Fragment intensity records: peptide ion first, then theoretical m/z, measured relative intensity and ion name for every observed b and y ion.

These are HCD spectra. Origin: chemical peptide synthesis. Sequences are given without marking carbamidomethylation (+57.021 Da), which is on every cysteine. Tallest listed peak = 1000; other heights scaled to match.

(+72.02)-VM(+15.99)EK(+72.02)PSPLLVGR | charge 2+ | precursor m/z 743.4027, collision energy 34
172.097 = 45 = b_1, 175.119 = 114 = y_1, 232.140 = 117 = y_2, 319.132 = 384 = b_2, 327.719 = 8 = y_6 2+
331.209 = 56 = y_3, 444.293 = 28 = y_4, 448.175 = 97 = b_3, 519.819 = 10 = y_9 2+, 648.291 = 14 = b_4
654.430 = 57 = y_6, 741.462 = 29 = y_7, 838.515 = 1000 = y_8, 1038.631 = 70 = y_9, 1167.673 = 90 = y_10

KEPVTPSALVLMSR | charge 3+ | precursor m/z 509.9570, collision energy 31
175.119 = 838 = y_1, 253.641 = 54 = y_4 2+, 258.145 = 115 = b_2, 262.151 = 271 = y_2, 278.160 = 72 = b_5 2+
303.176 = 118 = y_5 2+, 355.198 = 78 = b_3, 370.203 = 52 = b_7 2+, 393.191 = 539 = y_3, 454.266 = 83 = b_4
506.276 = 1000 = y_4, 511.798 = 13 = b_10 2+, 555.314 = 134 = b_5, 587.337 = 77 = y_11 2+, 605.344 = 815 = y_5
633.860 = 25 = b_12 2+, 652.366 = 28 = b_6, 677.376 = 15 = b_13 2+, 718.428 = 363 = y_6, 739.398 = 23 = b_7
810.436 = 297 = b_8, 876.497 = 15 = y_8, 923.520 = 378 = b_9, 973.550 = 29 = y_9, 1022.588 = 27 = b_10

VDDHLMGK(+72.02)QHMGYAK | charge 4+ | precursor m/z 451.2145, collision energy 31
147.113 = 340 = y_1, 215.103 = 30 = b_2, 218.150 = 94 = y_2, 234.098 = 14 = b_4 2+, 353.671 = 49 = y_6 2+
356.160 = 13 = b_6 2+, 366.175 = 59 = b_9 3+, 381.213 = 20 = y_3, 417.700 = 7 = y_7 2+, 438.235 = 125 = y_4
467.188 = 32 = b_4, 491.576 = 246 = y_12 3+, 517.758 = 87 = y_8 2+, 529.918 = 123 = y_13 3+, 546.269 = 238 = y_9 2+
548.758 = 5 = b_9 2+, 568.261 = 1000 = y_14 3+, 569.275 = 403 = y_5, 580.273 = 20 = b_5, 611.789 = 362 = y_10 2+
617.288 = 17 = b_10 2+, 668.331 = 237 = y_11 2+, 706.334 = 125 = y_6, 736.860 = 12 = y_12 2+, 834.393 = 35 = y_7
1034.509 = 14 = y_8, 1091.530 = 49 = y_9, 1096.509 = 5 = b_9, 1222.571 = 2 = y_10

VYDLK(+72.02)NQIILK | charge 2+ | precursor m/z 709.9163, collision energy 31
147.113 = 1000 = y_1, 260.197 = 282 = y_2, 263.139 = 412 = b_2, 373.281 = 165 = y_3, 378.166 = 441 = b_3
486.365 = 153 = y_4, 491.250 = 117 = b_4, 521.337 = 35 = y_8 2+, 580.322 = 127 = b_9 2+, 614.424 = 135 = y_5
728.466 = 111 = y_6, 928.583 = 161 = y_7, 1041.667 = 139 = y_8, 1156.694 = 204 = y_9

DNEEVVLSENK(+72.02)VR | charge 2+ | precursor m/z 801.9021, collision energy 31
175.119 = 1000 = y_1, 230.077 = 368 = b_2, 274.187 = 99 = y_2, 359.120 = 331 = b_3, 488.162 = 470 = b_4
587.231 = 202 = b_5, 588.346 = 68 = y_4, 686.299 = 75 = b_6, 687.367 = 6 = y_11 2+, 717.389 = 245 = y_5
799.383 = 16 = b_7, 804.421 = 807 = y_6, 886.415 = 22 = b_8, 917.505 = 839 = y_7, 1016.573 = 678 = y_8
1115.642 = 281 = y_9, 1244.684 = 59 = y_10, 1329.617 = 16 = b_11

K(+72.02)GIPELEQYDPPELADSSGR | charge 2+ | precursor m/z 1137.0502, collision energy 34
175.119 = 48 = y_1, 232.140 = 8 = y_2, 258.145 = 112 = b_2, 319.172 = 17 = y_3, 371.229 = 158 = b_3
406.204 = 113 = y_4, 514.754 = 14 = y_10 2+, 521.231 = 41 = y_5, 592.269 = 27 = y_6, 597.324 = 14 = b_5
623.304 = 20 = b_10 2+, 705.353 = 45 = y_7, 710.408 = 18 = b_6, 834.395 = 24 = y_8, 931.448 = 75 = y_9
951.939 = 22 = y_17 2+, 967.509 = 10 = b_8, 1028.501 = 1000 = y_10, 1143.528 = 65 = y_11, 1245.600 = 14 = b_10
1306.591 = 49 = y_12, 1434.650 = 26 = y_13, 1563.692 = 28 = y_14, 1676.776 = 11 = y_15, 1902.872 = 29 = y_17

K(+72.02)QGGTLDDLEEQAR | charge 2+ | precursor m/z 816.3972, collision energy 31
175.119 = 167 = y_1, 246.156 = 109 = y_2, 329.182 = 614 = b_2, 374.215 = 96 = y_3, 386.203 = 168 = b_3
443.225 = 66 = b_4, 444.209 = 18 = b_8 2+, 488.223 = 22 = y_8 2+, 503.257 = 185 = y_4, 544.273 = 43 = b_5
544.765 = 1 = y_9 2+, 632.300 = 138 = y_5, 652.310 = 14 = y_12 2+, 657.357 = 13 = b_6, 729.341 = 2 = b_13 2+
745.384 = 236 = y_6, 772.384 = 34 = b_7, 860.411 = 250 = y_7, 887.411 = 18 = b_8, 975.438 = 398 = y_8
1000.495 = 2 = b_9, 1088.522 = 238 = y_9, 1189.570 = 112 = y_10, 1246.591 = 173 = y_11, 1303.612 = 1000 = y_12
1431.671 = 55 = y_13

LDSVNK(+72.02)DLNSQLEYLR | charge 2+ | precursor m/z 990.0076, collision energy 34
175.119 = 376 = y_1, 229.118 = 357 = b_2, 288.203 = 195 = y_2, 316.150 = 407 = b_3, 415.219 = 23 = b_4
451.266 = 364 = y_3, 529.262 = 100 = b_5, 580.309 = 234 = y_4, 693.393 = 208 = y_5, 729.378 = 85 = b_6
821.452 = 156 = y_6, 844.405 = 60 = b_7, 908.484 = 405 = y_7, 1022.527 = 680 = y_8, 1135.611 = 602 = y_9
1250.638 = 1000 = y_10, 1450.754 = 382 = y_11, 1564.797 = 523 = y_12, 1663.865 = 31 = y_13, 1750.897 = 21 = y_14

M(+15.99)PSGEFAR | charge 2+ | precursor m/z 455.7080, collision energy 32
175.119 = 478 = y_1, 245.095 = 375 = b_2, 246.156 = 478 = y_2, 332.127 = 82 = b_3, 382.190 = 399 = y_7 2+
393.224 = 705 = y_3, 518.192 = 5 = b_5, 522.267 = 181 = y_4, 579.289 = 662 = y_5, 665.260 = 49 = b_6
666.321 = 1000 = y_6, 763.373 = 714 = y_7

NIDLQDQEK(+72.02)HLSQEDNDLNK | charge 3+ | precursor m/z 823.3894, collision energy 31
147.113 = 958 = y_1, 228.134 = 784 = b_2, 261.156 = 338 = y_2, 302.158 = 43 = y_5 2+, 343.161 = 601 = b_3
374.240 = 261 = y_3, 424.193 = 19 = y_7 2+, 488.223 = 121 = y_8 2+, 588.281 = 16 = y_10 2+, 603.310 = 122 = y_5
647.307 = 100 = b_10 2+, 656.810 = 85 = y_11 2+, 699.331 = 76 = b_6, 718.337 = 117 = y_6, 756.868 = 62 = y_12 2+
821.389 = 65 = y_13 2+, 847.379 = 167 = y_7, 875.916 = 20 = b_14 2+, 885.419 = 146 = y_14 2+, 942.932 = 192 = y_15 2+
956.432 = 37 = b_8, 975.438 = 155 = y_8, 990.451 = 21 = b_16 2+, 1006.961 = 96 = y_16 2+, 1047.964 = 40 = b_17 2+
1062.470 = 439 = y_9, 1063.503 = 377 = y_17 2+, 1121.017 = 1000 = y_18 2+, 1161.528 = 111 = b_19 2+, 1175.554 = 148 = y_10
1177.559 = 236 = y_19 2+, 1312.613 = 237 = y_11, 1512.729 = 71 = y_12, 1621.782 = 24 = b_13, 1641.771 = 11 = y_13
1884.857 = 6 = y_15

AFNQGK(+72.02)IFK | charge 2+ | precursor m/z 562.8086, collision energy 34
147.113 = 422 = y_1, 219.113 = 366 = b_2, 294.181 = 537 = y_2, 333.156 = 96 = b_3, 407.265 = 247 = y_3
453.756 = 29 = y_7 2+, 461.214 = 46 = b_4, 518.236 = 890 = b_5, 607.381 = 96 = y_4, 664.403 = 758 = y_5
792.461 = 344 = y_6, 906.504 = 1000 = y_7